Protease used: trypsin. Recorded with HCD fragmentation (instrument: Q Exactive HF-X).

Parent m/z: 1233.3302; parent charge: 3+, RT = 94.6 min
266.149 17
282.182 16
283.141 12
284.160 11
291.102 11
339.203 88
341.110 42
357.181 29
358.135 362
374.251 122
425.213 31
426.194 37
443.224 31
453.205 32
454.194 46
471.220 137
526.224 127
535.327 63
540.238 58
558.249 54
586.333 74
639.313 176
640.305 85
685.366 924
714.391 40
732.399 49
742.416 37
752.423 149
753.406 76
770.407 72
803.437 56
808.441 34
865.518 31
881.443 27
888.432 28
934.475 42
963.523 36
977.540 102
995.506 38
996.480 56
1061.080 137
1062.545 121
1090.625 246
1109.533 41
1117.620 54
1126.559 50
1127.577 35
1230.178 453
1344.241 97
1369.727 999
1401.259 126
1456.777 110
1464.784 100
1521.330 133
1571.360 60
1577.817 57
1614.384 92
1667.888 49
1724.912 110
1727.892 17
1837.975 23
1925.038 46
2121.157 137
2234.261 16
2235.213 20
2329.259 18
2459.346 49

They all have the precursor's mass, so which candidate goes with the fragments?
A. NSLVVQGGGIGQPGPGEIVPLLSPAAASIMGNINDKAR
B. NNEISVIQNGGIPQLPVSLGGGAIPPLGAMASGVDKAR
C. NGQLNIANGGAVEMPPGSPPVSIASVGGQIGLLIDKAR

B (NNEISVIQNGGIPQLPVSLGGGAIPPLGAMASGVDKAR). A count of matched b and y ions gives 1 for A, 25 for B and 1 for C.

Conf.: 99%
Annotated peaks: 266.149 [internal PVS-H2O], 282.182 [internal AIP], 284.160 [internal PVS], 339.203 [internal IPQ], 341.110 [b3-NH3], 358.135 [b3], 374.251 [y3], 443.224 [a4], 453.205 [b4-H2O], 454.194 [b4-NH3], 471.220 [b4], 535.327 [internal PQLPV], 540.238 [b5-H2O], 558.249 [b5], 639.313 [b6-H2O], 685.366 [y14 2+], 714.391 [y7-H2O], 732.399 [y7], 770.407 [b7], 803.437 [y8], 881.443 [b8-NH3], 934.475 [y9], 1061.080 [y23 2+], 1062.545 [y11], 1109.533 [b11-NH3], 1117.620 [y24 2+], 1126.559 [b11], 1230.178 [y26 2+], 1369.727 [y14], 1464.784 [y31 2+], 1521.330 [y32 2+], 1577.817 [b15], 1614.384 [y34 2+], 1667.888 [y18], 1724.912 [y19], 1925.038 [y21], 2121.157 [y23], 2329.259 [b24], 2459.346 [y26]